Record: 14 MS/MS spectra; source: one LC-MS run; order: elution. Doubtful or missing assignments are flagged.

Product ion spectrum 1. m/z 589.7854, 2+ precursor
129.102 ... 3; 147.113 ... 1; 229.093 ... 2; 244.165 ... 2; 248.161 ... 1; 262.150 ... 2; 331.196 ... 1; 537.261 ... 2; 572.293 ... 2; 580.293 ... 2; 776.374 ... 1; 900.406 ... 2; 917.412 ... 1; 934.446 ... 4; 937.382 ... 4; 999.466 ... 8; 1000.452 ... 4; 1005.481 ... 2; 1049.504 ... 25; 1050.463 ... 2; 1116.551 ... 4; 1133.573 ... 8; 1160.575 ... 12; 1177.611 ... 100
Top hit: KIENSETDSR
How sure: 0.90
Molecular formula: C46H79N15O21
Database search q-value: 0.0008
Ions assigned: 262.150 -> y2 +SR | 937.382 -> y8 | 1050.463 -> y9 +I | 572.293 -> b5 | 917.412 -> b8 +ETD | 900.406 -> b8-NH3

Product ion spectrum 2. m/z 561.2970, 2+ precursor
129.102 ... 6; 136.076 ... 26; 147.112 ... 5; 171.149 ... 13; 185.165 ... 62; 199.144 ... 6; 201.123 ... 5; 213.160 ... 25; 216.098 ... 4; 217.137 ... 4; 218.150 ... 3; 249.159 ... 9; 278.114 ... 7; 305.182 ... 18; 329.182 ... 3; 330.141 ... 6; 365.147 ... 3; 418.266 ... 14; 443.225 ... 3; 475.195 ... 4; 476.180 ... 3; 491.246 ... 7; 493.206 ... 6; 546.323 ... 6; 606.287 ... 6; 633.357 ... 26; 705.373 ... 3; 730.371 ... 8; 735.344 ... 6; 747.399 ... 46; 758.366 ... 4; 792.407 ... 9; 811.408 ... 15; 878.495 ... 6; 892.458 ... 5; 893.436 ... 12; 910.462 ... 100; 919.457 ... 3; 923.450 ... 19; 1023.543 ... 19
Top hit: VVMSTITQDK
How sure: 0.90
Molecular formula: C47H84N12O17S
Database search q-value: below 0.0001
Ions assigned: 147.112 -> y1 +K | 491.246 -> y4 +TQD | 705.373 -> y6 +TI | 792.407 -> y7 +S | 923.450 -> y8 +M | 199.144 -> b2 +VV | 129.102 -> y1-H2O | 171.149 -> a2
Probably mixed in: VLYNSQISAK/2 at m/z 561.81, with 213.160 -> b2 | 218.150 -> y2 | 305.182 -> y3 | 418.266 -> y4 | 546.323 -> y5 | 633.357 -> y6 | 747.399 -> y7 | 910.462 -> y8 | 1023.543 -> y9

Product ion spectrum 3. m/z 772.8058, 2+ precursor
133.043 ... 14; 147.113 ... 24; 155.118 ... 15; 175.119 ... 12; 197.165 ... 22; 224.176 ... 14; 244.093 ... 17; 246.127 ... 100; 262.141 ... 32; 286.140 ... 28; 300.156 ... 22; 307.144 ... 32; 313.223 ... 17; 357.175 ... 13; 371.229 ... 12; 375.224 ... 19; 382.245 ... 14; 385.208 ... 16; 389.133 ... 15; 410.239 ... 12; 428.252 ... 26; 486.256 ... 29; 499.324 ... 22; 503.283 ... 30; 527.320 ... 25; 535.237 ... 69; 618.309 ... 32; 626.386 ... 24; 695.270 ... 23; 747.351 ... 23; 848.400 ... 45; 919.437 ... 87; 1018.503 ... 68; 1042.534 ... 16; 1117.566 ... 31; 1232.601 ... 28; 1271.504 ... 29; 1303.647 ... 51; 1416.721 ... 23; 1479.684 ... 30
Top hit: C(cam)ISC(cam)DTLC(cam)PMC(cam)K
How sure: 0.90
Molecular formula: C59H101N17O21S5
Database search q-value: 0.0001
Ions assigned: 147.113 -> y1 +K | 307.144 -> y2 +C(cam) | 535.237 -> y4 +PM | 695.270 -> y5 +C(cam) | 1271.504 -> y10 | 133.043 -> a1 | 246.127 -> a2 | 389.133 -> internal-C(cam)PM

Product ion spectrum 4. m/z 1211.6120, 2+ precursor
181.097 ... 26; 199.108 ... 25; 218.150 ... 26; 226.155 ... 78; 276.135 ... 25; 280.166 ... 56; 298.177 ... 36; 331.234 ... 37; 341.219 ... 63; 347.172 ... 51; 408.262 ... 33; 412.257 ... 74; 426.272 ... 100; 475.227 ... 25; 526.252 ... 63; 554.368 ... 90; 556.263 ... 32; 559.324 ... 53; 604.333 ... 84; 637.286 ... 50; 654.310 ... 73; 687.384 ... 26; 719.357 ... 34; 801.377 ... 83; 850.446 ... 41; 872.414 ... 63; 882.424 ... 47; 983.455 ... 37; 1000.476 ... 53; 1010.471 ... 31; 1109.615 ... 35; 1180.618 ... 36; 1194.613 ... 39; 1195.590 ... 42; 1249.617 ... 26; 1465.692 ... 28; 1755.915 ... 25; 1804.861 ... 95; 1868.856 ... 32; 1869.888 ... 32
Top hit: KPTVKPELTDM(ox)GVQYDTGDLAK
How sure: 0.90
Molecular formula: C105H172N26O37S
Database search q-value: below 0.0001
Ions assigned: 218.150 -> y2 +AK | 331.234 -> y3 +L | 604.333 -> y6 +TGD | 719.357 -> y7 +D | 882.424 -> y8 +Y | 1010.471 -> y9 +Q | 1868.856 -> y17 | 226.155 -> b2 +KP | 426.272 -> b4 +TV | 554.368 -> b5 +K | 1109.615 -> b10 | 1804.861 -> y17-CH4SO | 408.262 -> b4-H2O | 280.166 -> internal-PTV-H2O | 298.177 -> internal-PTV | 556.263 -> internal-PELTD

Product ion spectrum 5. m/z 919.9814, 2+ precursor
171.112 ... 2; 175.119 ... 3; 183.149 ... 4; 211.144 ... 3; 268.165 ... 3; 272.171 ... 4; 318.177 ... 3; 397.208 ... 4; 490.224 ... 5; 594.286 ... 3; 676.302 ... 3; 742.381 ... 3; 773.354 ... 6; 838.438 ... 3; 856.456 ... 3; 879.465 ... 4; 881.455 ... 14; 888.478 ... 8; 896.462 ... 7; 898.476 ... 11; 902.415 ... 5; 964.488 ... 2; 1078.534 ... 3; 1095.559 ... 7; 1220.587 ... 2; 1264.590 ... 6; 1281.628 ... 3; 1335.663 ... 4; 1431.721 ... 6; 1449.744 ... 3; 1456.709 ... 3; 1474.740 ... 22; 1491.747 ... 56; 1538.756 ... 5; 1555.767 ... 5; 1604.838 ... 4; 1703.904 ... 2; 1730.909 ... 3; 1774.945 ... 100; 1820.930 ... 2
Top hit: GLIPLGENM(ox)PGGTASRPR
How sure: 0.90
Molecular formula: C77H131N25O25S
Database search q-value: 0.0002
Ions assigned: 175.119 -> y1 +R | 272.171 -> y2 +P | 898.476 -> y9 | 1555.767 -> y15 | 171.112 -> b2 +GL | 1095.559 -> b11 | 881.455 -> y9-NH3 | 1281.628 -> y13-CH4SO | 1538.756 -> y15-NH3 | 1604.838 -> y16-CH4SO | 1078.534 -> b11-NH3

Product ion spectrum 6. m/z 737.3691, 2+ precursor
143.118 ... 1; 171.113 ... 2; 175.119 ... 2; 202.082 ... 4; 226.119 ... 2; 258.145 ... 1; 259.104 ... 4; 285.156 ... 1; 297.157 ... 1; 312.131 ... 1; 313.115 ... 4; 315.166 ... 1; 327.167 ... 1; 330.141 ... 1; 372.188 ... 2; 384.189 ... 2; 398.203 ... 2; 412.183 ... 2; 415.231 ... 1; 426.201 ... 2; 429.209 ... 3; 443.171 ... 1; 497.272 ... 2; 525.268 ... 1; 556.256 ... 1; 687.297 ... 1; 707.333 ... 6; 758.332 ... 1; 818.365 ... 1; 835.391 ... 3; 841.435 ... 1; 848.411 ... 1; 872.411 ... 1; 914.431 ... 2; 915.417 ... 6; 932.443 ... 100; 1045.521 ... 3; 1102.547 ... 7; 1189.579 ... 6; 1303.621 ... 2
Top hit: VANSGIPQGC(cam)LMAR
How sure: 0.99
Molecular formula: C60H104N20O19S2
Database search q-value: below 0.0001
Ions assigned: 175.119 -> y1 +R | 707.333 -> y6 | 835.391 -> y7 +Q | 932.443 -> y8 +P | 1045.521 -> y9 +I | 1102.547 -> y10 +G | 1189.579 -> y11 +S | 1303.621 -> y12 +N | 171.113 -> b2 +VA | 285.156 -> b3 +N | 372.188 -> b4 +S | 429.209 -> b5 +G | 818.365 -> y7-NH3 | 915.417 -> y8-NH3 | 412.183 -> b5-NH3 | 525.268 -> b6-NH3 | 143.118 -> a2 | 202.082 -> internal-NS | 226.119 -> internal-PQ | 258.145 -> internal-SGI | 259.104 -> internal-NSG | 330.141 -> internal-ANSG | 443.171 -> internal-PQGC(cam) | 556.256 -> internal-PQGC(cam)L | 687.297 -> internal-PQGC(cam)LM

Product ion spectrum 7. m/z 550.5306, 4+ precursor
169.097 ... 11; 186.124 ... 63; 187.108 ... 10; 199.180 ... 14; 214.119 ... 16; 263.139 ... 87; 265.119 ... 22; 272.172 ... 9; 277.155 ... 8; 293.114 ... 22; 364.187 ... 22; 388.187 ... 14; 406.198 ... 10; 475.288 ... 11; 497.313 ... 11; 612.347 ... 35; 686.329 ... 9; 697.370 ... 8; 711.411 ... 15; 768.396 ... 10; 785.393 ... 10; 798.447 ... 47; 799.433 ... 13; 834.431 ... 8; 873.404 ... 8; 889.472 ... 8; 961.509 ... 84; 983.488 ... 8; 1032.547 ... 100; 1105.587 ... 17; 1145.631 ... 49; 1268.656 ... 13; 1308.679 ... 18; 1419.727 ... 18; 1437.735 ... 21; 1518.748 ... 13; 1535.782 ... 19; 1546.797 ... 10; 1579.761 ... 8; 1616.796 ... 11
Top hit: LLDPYNTNYGLTHHYIHK
How sure: 0.60
Ions assigned: 697.370 -> y5 | 834.431 -> y6 +H | 1105.587 -> y9 +GLT | 1268.656 -> y10 +Y | 1579.761 -> y13-H2O | 199.180 -> a2
Probably mixed in: NVEYLAYSVHQVTK/3 at m/z 550.96, with 214.119 -> b2 | 475.288 -> y4 | 612.347 -> y5 | 711.411 -> y6 | 798.447 -> y7 | 961.509 -> y8 | 1032.547 -> y9 | 1145.631 -> y10 | 1437.735 -> y12

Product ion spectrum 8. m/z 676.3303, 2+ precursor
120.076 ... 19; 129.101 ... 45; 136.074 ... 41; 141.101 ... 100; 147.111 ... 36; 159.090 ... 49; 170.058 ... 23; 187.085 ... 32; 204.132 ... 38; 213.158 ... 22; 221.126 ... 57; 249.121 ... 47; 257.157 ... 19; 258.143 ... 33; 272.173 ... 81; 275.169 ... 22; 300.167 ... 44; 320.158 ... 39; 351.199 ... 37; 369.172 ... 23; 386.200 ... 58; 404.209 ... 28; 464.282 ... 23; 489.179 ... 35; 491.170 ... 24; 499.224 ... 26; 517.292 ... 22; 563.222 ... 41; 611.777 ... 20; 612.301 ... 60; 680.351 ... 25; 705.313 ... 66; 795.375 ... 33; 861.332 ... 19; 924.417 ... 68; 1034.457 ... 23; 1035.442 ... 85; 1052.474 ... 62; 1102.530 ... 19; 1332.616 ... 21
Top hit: LWQEDYIEQK
How sure: 0.99
Molecular formula: C62H90N14O20
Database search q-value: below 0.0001
Ions assigned: 147.111 -> y1 +K | 275.169 -> y2 +Q | 404.209 -> y3 +E | 517.292 -> y4 +I | 680.351 -> y5 +Y | 795.375 -> y6 +D | 924.417 -> y7 +E | 1052.474 -> y8 +Q | 300.167 -> b2 +LW | 129.101 -> y1-H2O | 257.157 -> y2-H2O | 258.143 -> y2-NH3 | 386.200 -> y3-H2O | 1034.457 -> y8-H2O | 1035.442 -> y8-NH3 | 272.173 -> a2 | 136.074 -> Y immonium | 159.090 -> W immonium

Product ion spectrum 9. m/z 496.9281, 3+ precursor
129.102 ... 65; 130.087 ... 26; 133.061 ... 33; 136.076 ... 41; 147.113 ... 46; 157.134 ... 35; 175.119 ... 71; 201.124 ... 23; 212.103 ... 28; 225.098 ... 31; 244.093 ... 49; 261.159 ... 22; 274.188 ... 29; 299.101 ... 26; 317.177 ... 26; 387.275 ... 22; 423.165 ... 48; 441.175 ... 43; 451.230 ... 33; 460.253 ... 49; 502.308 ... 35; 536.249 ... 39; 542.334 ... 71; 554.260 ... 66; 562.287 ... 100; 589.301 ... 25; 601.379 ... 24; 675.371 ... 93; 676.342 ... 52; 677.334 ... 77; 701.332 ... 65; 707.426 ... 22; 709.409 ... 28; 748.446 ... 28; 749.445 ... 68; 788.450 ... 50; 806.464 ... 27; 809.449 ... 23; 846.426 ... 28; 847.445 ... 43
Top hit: SHDTIFLINDSVK
How sure: 0.99
Molecular formula: C66H105N17O22
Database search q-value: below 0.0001
Ions assigned: 147.113 -> y1 +K | 562.287 -> y5 | 675.371 -> y6 +I | 788.450 -> y7 +L | 225.098 -> b2 +SH | 441.175 -> b4 +DT | 554.260 -> b5 +I | 701.332 -> b6 +F | 129.102 -> y1-H2O | 130.087 -> y1-NH3 | 423.165 -> b4-H2O | 536.249 -> b5-H2O

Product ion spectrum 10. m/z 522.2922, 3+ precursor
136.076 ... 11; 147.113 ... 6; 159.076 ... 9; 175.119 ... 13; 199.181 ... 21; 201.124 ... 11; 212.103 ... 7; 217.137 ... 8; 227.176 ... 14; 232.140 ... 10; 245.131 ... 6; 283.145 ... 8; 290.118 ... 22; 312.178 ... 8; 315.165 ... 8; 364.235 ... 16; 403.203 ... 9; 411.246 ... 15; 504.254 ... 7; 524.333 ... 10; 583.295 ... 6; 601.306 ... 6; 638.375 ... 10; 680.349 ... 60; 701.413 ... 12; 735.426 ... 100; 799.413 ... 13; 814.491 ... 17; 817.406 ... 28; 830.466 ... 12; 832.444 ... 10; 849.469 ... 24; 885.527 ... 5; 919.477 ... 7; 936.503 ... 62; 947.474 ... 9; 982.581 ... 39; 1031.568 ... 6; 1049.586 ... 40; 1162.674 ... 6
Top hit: TGMLIISNPNIVHR
How sure: 0.99
Molecular formula: C68H117N21O19S
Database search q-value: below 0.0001
Ions assigned: 175.119 -> y1 +R | 312.178 -> y2 +H | 411.246 -> y3 +V | 524.333 -> y4 +I | 638.375 -> y5 +N | 735.426 -> y6 +P | 849.469 -> y7 +N | 936.503 -> y8 +S | 1049.586 -> y9 +I | 1162.674 -> y10 +I | 159.076 -> b2 +TG | 290.118 -> b3 +M | 403.203 -> b4 +L | 832.444 -> y7-NH3 | 919.477 -> y8-NH3 | 1031.568 -> y9-H2O | 199.181 -> internal-LI-CO | 201.124 -> internal-IS | 212.103 -> internal-NP | 217.137 -> internal-ML-CO | 227.176 -> internal-LI | 245.131 -> internal-ML | 315.165 -> internal-ISN

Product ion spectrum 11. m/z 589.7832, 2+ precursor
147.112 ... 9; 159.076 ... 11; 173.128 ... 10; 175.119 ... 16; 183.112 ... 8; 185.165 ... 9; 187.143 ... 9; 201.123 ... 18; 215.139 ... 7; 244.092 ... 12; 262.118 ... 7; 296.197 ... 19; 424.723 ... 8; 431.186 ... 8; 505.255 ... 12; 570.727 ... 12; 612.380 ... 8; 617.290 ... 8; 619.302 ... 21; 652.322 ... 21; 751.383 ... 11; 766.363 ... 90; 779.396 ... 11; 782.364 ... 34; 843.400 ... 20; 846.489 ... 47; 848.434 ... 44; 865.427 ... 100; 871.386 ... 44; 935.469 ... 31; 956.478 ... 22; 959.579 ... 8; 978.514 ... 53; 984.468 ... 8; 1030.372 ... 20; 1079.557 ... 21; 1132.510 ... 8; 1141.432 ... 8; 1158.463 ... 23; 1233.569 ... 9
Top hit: NESPWNYLR
How sure: 0.90
Molecular formula: C53H75N15O16
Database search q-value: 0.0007
Ions assigned: 175.119 -> y1 +R | 751.383 -> y5 | 848.434 -> y6 +P | 424.723 -> y6(2+) | 935.469 -> y7 +S | 244.092 -> b2 +NE

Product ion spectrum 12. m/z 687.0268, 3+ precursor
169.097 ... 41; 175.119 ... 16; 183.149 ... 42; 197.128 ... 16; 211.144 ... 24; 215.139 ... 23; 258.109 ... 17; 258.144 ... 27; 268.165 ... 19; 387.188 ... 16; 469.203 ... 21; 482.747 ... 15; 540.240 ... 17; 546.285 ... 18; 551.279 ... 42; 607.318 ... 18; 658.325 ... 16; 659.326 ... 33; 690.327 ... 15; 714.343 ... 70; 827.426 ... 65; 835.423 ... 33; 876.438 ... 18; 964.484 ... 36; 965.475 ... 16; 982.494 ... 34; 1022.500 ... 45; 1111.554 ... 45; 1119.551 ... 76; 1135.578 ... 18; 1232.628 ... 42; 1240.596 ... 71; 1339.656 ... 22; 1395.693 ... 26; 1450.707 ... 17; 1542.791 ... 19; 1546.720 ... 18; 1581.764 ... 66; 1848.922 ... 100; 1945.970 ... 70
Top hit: IPPAVNQVEFHLYFQEK
How sure: 0.99
Molecular formula: C98H143N23O26
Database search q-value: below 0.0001
Ions assigned: 551.279 -> y4 | 714.343 -> y5 +Y | 827.426 -> y6 +L | 964.484 -> y7 +H | 482.747 -> y7(2+) | 1111.554 -> y8 +F | 1240.596 -> y9 +E | 1339.656 -> y10 +V | 1581.764 -> y12 +NQ | 876.438 -> y14(2+) +AV | 1848.922 -> y15 +P | 1945.970 -> y16 +P | 211.144 -> b2 +IP | 1232.628 -> b11 | 258.144 -> y2-H2O | 387.188 -> y3-NH3 | 1450.707 -> y11-NH3 | 183.149 -> a2 | 169.097 -> internal-PA | 258.109 -> internal-QE | 268.165 -> internal-PAV | 607.318 -> internal-PPAVNQ

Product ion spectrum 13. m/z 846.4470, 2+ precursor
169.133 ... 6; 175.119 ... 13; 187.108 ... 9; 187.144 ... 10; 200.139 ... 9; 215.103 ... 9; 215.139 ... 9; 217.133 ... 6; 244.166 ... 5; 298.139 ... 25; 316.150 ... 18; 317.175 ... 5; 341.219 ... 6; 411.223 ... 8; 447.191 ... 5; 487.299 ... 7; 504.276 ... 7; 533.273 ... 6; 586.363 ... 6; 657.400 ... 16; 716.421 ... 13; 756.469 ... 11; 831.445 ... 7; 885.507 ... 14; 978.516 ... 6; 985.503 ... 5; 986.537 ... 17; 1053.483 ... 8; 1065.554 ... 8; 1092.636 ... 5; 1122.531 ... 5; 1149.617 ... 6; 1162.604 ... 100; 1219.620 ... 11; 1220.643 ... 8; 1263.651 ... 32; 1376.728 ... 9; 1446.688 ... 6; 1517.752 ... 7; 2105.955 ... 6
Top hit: DVTITPSFDVISIER
How sure: 0.99
Molecular formula: C75H122N18O26
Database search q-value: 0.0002
Ions assigned: 175.119 -> y1 +R | 504.276 -> y4 +SIE | 716.421 -> y6 +VI | 831.445 -> y7 +D | 978.516 -> y8 +F | 1065.554 -> y9 +S | 533.273 -> y9(2+) | 1162.604 -> y10 +P | 1263.651 -> y11 +T | 1376.728 -> y12 +I | 215.103 -> b2 +DV | 316.150 -> b3 +T | 1517.752 -> b14 | 298.139 -> b3-H2O | 411.223 -> b4-H2O | 187.108 -> a2 | 187.144 -> internal-TI-CO | 215.139 -> internal-TI

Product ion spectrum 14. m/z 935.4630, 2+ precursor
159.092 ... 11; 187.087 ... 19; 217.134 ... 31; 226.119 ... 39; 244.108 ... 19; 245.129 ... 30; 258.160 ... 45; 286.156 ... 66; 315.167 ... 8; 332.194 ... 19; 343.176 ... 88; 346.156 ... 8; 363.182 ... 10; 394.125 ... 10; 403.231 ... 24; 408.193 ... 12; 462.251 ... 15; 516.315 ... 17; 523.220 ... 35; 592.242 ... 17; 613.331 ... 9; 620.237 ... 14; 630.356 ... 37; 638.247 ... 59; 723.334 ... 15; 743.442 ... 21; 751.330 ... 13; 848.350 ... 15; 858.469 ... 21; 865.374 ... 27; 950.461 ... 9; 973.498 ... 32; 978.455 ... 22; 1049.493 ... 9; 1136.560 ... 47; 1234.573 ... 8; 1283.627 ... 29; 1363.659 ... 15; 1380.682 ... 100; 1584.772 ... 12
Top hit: VWGFPFYDDINLANAK
How sure: 0.99
Molecular formula: C90H124N20O24
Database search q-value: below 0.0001
Ions assigned: 332.194 -> y3 +NAK | 403.231 -> y4 +A | 516.315 -> y5 +L | 630.356 -> y6 +N | 743.442 -> y7 +I | 858.469 -> y8 +D | 973.498 -> y9 +D | 1136.560 -> y10 +Y | 1283.627 -> y11 +F | 1380.682 -> y12 +P | 1584.772 -> y14 +GF | 286.156 -> b2 +VW | 343.176 -> b3 +G | 315.167 -> y3-NH3 | 613.331 -> y6-NH3 | 1363.659 -> y12-NH3 | 258.160 -> a2 | 217.134 -> internal-FP-CO | 244.108 -> internal-WG | 245.129 -> internal-FP | 394.125 -> internal-YDD | 408.193 -> internal-PFY | 523.220 -> internal-PFYD | 638.247 -> internal-PFYDD | 751.330 -> internal-PFYDDI | 159.092 -> W immonium

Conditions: Experimental condition: organism: Cuerna striata; material: spermatostyles (pooled from several males); extract: SDS-PAGE gel slice, in-gel tryptic digest; fraction: gel slice 3. The digestion used trypsin. The mass spectrometer was Orbitrap Fusion Lumos.